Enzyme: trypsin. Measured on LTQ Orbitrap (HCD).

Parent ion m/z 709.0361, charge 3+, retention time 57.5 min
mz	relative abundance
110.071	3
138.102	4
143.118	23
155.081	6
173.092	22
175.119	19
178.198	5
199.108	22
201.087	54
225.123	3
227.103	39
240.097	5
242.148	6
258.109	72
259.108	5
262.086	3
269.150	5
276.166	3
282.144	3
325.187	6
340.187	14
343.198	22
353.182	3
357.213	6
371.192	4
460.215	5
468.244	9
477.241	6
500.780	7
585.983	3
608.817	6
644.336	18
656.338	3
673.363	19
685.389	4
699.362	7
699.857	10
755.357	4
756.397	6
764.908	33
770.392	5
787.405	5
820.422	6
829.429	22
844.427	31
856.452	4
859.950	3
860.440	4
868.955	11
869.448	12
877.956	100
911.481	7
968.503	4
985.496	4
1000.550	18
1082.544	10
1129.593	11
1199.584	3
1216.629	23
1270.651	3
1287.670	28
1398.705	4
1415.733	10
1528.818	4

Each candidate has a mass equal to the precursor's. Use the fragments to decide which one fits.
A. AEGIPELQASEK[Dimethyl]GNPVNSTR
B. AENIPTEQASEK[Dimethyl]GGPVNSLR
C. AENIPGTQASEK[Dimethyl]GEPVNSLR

The answer is A, AEGIPELQASEK[Dimethyl]GNPVNSTR. b and y ions matched: 22 for A, 5 for B and 5 for C.

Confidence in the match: 90%
Ion assignments: 173.092 [a2] | 175.119 [y1] | 199.108 [int(PE-CO)] | 201.087 [b2] | 227.103 [int(PE)] | 240.097 [b3-H2O] | 242.148 [int(LQ)] | 258.109 [b3] | 276.166 [y2] | 340.187 [int(IPE)] | 343.198 [a4] | 353.182 [b4-H2O] | 371.192 [b4] | 460.215 [y4-NH3] | 468.244 [b5] | 477.241 [y4] | 500.780 [y9^2] | 608.817 [y11^2] | 644.336 [y12^2] | 656.338 [y6-NH3] | 673.363 [y6] | 699.362 [y13-H2O^2] | 699.857 [y13-NH3^2] | 756.397 [y14-NH3^2] | 764.908 [y14^2] | 787.405 [y7] | 820.422 [b8-H2O] | 829.429 [y15^2] | 844.427 [y8] | 868.955 [y16-H2O^2] | 869.448 [y16-NH3^2] | 877.956 [y16^2] | 1000.550 [y9] | 1129.593 [y10] | 1216.629 [y11] | 1270.651 [y12-NH3] | 1287.670 [y12] | 1398.705 [y13-NH3] | 1415.733 [y13] | 1528.818 [y14]